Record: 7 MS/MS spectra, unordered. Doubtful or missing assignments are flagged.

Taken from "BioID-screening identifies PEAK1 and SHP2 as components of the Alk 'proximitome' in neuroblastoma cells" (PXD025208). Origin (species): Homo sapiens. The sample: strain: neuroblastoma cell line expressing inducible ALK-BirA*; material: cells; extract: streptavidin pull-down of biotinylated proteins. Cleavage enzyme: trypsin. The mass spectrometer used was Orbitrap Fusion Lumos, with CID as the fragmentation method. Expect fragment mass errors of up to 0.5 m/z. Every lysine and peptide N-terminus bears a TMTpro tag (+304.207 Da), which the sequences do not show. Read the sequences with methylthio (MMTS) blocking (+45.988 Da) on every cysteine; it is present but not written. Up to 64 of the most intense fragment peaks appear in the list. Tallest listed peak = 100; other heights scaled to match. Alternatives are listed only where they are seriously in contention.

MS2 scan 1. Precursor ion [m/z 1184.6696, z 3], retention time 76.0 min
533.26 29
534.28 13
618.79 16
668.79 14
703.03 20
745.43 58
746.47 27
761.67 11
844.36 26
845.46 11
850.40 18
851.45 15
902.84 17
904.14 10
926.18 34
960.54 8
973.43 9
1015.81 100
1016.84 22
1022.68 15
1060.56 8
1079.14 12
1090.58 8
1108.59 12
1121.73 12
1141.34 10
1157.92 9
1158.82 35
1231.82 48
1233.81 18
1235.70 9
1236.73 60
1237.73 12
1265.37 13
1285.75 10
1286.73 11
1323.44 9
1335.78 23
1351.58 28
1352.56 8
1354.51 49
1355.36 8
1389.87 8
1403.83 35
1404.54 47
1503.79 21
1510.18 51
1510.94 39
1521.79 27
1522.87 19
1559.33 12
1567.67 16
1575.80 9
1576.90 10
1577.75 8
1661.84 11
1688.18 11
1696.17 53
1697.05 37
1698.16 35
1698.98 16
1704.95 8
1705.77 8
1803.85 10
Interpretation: IKGDVDVSVPEVEGKLEVPDMNIR as its M+1 isotope
Match confidence: firm, 99%
Modified residues: only the fixed ones; Calculated monoisotopic mass: 3549.9898 Da; Explained intensity: 54%; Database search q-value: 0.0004
Labelled peaks: 1015.81 y15 2+, 1236.73 b6, 745.43 y6, 1510.18 b20 2+, 1354.51 b17 2+, 1403.83 b18 2+, 533.26 y4, 1351.58 y22 2+, 1521.79 b9, 746.47 y6 isotope, 844.36 y7, 1335.78 b7, 1503.79 b9-H2O, 1522.87 b9 isotope, 1567.67 y23 2+, 618.79 b6 2+, 1022.68 b4, 534.28 y4 isotope, 1265.37 y20 2+, 1108.59 y17 2+, 1237.73 b6 isotope, 1121.73 b5, 845.46 y7 isotope, 761.67 b9 2+, 1803.85 y13, 1576.90 y11 isotope, 973.43 y8, 1575.80 y11, 1157.92 y18 2+, 1705.77 y12 isotope, 1704.95 y12

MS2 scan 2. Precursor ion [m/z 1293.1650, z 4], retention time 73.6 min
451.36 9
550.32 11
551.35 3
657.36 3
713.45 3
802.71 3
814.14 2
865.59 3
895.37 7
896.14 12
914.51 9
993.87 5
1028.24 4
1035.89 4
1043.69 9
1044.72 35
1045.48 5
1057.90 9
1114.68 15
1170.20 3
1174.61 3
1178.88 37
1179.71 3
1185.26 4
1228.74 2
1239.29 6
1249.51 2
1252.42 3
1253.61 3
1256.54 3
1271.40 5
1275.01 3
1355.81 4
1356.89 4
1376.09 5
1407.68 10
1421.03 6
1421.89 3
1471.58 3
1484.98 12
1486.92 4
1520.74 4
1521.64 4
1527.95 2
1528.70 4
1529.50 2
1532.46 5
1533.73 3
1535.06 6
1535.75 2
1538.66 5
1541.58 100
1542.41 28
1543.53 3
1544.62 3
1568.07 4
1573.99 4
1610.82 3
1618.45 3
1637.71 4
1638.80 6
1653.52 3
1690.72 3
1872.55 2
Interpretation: KQPPGSEEAAGEPVQN[+0.9840]GAPEEEQLPPESSYSLLAENSYVK
Match confidence: tentative, 60%
Could also be: KQPPGSEEAAGEPVQNGAPEEEQLPPESSYSLLAENSYVK as its M+1 isotope, speculative, 20%; KQPPGSEEAAGEPVQNGAPEEEQ[+0.9840]LPPESSYSLLAENSYVK, speculative, 5%
Deamidation and a 13C precursor both add about 1 Da.
Labelled peaks under the best match: 1541.58 b24 2+, 1178.88 b18 2+, 1044.72 y16 2+, 1114.68 y7, 1484.98 b23 2+, 550.32 y2, 1407.68 y22 2+, 451.36 y1, 1057.90 b15 2+, 914.51 y5, 1043.69 y6, 1638.80 b26 2+, 1528.70 y25 2+, 802.71 b10 2+, 713.45 y3, 1471.58 y24 2+, 865.59 b2, 551.35 y2 isotope

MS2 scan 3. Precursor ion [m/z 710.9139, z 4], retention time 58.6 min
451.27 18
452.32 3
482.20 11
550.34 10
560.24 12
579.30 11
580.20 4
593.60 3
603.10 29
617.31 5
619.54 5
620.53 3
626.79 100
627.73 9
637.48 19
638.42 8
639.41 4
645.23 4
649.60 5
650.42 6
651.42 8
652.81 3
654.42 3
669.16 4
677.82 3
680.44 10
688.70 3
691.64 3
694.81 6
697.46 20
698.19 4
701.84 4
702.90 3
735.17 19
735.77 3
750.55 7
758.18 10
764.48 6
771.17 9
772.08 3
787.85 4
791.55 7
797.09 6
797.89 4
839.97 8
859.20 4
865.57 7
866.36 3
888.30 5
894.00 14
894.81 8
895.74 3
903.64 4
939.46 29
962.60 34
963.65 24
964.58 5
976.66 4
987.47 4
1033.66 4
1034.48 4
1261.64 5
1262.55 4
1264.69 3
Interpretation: GGLKGSEVGFHGAAPDISVK as its M+2 isotope
Match confidence: firm, 99%
Modified residues: only the fixed ones; Calculated monoisotopic mass: 2837.6221 Da; Explained intensity: 59%; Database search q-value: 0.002
Labelled peaks: 626.79 b14 3+, 962.60 y6, 939.46 b14 2+, 603.10 b13 3+, 963.65 y6 isotope, 697.46 b9 2+ or b16 3+, 637.48 y3, 451.27 y1, 560.24 b11 3+, 579.30 b12 3+, 550.34 y2, 771.17 b10 2+, 638.42 y3 isotope, 839.97 b11 2+, 750.55 y4, 865.57 y5, 1033.66 y7, 903.64 b13 2+, 452.32 y1 isotope

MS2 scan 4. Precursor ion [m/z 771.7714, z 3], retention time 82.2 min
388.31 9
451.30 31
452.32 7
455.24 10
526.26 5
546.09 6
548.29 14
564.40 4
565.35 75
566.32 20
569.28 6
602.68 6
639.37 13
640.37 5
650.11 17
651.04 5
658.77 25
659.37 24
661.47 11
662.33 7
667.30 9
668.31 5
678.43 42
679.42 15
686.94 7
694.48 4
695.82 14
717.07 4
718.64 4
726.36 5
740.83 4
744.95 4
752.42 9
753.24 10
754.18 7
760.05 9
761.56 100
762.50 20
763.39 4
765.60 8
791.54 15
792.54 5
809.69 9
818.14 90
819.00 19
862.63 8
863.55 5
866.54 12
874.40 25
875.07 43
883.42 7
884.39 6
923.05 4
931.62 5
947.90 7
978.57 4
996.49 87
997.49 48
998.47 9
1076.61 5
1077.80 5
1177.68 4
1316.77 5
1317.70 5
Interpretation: CTLTNIPQTQALLNK as its M+1 isotope
Match confidence: firm, 98%
Modified residues: only the fixed ones; Calculated monoisotopic mass: 2311.2889 Da; Explained intensity: 65%; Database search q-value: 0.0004
Labelled peaks: 761.56 b11 2+, 818.14 b12 2+, 996.49 b6, 565.35 y2, 997.49 b6 isotope, 678.43 y3, 451.30 y1, 874.40 b13 2+, 658.77 y9 2+, 566.32 y2 isotope, 650.11 y9-H2O 2+, 791.54 y4, 679.42 y3 isotope, 548.29 y2-NH3, 752.42 b11-H2O 2+, 862.63 y5, 452.32 y1 isotope, 883.42 b5, 792.54 y4 isotope, 863.55 y5 isotope, 931.62 b14 2+, 1316.77 y9, 1317.70 y9 isotope, 978.57 b6-H2O

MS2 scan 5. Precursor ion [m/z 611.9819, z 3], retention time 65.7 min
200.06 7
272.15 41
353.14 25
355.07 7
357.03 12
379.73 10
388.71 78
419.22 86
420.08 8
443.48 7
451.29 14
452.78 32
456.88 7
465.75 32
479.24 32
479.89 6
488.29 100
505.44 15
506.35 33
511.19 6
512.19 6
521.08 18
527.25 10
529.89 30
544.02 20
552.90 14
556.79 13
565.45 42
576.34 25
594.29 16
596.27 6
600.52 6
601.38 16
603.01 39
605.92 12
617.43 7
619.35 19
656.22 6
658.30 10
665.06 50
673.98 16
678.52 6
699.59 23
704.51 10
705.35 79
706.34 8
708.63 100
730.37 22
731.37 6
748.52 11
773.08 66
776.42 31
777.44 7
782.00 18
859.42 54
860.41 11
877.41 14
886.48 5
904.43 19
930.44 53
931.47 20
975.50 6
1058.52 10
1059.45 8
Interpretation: unassigned

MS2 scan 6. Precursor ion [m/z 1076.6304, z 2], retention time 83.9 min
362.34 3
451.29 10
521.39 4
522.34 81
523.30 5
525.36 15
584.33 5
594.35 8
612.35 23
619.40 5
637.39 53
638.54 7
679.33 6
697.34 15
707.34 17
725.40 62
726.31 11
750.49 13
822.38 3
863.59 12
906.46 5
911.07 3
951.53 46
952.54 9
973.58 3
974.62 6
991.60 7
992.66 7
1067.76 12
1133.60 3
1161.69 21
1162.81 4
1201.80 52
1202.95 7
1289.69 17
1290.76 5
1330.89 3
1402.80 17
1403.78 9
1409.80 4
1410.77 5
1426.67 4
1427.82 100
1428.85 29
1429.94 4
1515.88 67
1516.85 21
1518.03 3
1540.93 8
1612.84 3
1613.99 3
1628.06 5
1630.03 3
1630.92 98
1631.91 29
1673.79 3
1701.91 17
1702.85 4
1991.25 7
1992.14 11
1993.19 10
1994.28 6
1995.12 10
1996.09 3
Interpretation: GYSLPEPIQLLN[+0.9840]AK
Match confidence: firm, 99%
Modified residues: deamidation on N12; Calculated monoisotopic mass: 2151.2437 Da; Explained intensity: 91%; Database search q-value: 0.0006
Labelled peaks: 1427.82 y10, 1630.92 b12, 522.34 y2, 1515.88 b11, 725.40 b4, 637.39 y3, 1201.80 y8, 951.53 b6, 1631.91 b12 isotope, 1428.85 y10 isotope, 612.35 b3, 1516.85 b11 isotope, 1161.69 b8, 707.34 b4-H2O, 1402.80 b10, 1701.91 b13, 1289.69 b9, 525.36 b2, 697.34 a4, 750.49 y4, 1067.76 parent-H2O 2+, 863.59 y5, 726.31 b4 isotope, 451.29 y1, 952.54 b6 isotope, 1403.78 b10 isotope, 1540.93 y11, 594.35 b3-H2O, 991.60 y6, 638.54 y3 isotope, 1202.95 y8 isotope, 974.62 y6-NH3, 584.33 a3, 1410.77 y10-NH3, 1628.06 y12, 1290.76 b9 isotope, 619.40 y3-H2O, 523.30 y2 isotope, 1409.80 y10-H2O, 1162.81 b8 isotope, 1702.85 b13 isotope, 362.34 b1, 1612.84 b12-H2O, 822.38 b5, 973.58 y6-H2O, 1330.89 y9, 1133.60 a8

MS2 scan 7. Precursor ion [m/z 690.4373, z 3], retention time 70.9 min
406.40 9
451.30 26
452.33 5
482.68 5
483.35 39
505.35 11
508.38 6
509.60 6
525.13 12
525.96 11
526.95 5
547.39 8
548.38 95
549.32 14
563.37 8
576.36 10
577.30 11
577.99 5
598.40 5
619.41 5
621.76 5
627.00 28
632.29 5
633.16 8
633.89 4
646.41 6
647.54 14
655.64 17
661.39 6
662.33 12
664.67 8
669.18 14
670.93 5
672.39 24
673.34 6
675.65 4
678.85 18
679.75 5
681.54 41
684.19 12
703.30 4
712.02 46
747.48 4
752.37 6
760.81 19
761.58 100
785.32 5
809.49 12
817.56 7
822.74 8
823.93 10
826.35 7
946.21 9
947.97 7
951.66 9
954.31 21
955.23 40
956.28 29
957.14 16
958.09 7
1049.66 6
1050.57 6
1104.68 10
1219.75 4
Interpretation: KIN[+0.9840]GMVGLVPK
Match confidence: firm, 98%
Modified residues: deamidation on N3; Calculated monoisotopic mass: 2068.2900 Da; Explained intensity: 46%; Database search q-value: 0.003
Labelled peaks: 761.58 b9 2+, 548.38 y2, 712.02 b8 2+, 483.35 b3 2+, 627.00 b6 2+, 451.30 y1, 655.64 b7 2+, 647.54 y3, 549.32 y2 isotope, 577.30 b5 2+, 1104.68 y8, 822.74 a2, 817.56 y5, 452.33 y1 isotope, 1219.75 y9